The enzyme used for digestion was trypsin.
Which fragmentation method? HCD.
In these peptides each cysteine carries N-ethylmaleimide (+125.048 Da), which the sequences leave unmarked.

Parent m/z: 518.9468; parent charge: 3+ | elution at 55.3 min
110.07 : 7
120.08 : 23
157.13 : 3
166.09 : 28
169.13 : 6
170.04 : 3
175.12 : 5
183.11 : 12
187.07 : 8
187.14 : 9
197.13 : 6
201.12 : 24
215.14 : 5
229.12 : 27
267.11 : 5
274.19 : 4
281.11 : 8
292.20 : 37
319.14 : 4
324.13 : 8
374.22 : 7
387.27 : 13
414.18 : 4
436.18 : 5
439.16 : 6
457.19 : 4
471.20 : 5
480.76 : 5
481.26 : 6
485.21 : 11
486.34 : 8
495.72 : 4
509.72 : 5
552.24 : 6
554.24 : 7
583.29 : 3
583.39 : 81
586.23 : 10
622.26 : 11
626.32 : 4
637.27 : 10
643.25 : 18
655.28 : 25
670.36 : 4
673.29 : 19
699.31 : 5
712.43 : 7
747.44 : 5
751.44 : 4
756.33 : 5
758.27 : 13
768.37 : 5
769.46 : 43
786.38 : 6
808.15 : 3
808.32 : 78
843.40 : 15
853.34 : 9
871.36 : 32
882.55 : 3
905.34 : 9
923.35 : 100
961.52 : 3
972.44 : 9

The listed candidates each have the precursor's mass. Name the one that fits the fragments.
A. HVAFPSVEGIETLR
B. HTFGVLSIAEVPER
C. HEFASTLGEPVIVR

C - HEFASTLGEPVIVR.

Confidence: secure, 99%
Peaks accounted for:
mz,ion
110.07,H immonium
120.08,F immonium
175.12,y1
267.11,b2
274.19,y2
292.20,y5++
387.27,y3
414.18,b3
485.21,b4
486.34,y4
554.24,b5-H2O
583.39,y5
655.28,b6-H2O
673.29,b6
712.43,y6
751.44,y7-H2O
768.37,b7-H2O
769.46,y7
786.38,b7
843.40,b8
882.55,y8
972.44,b9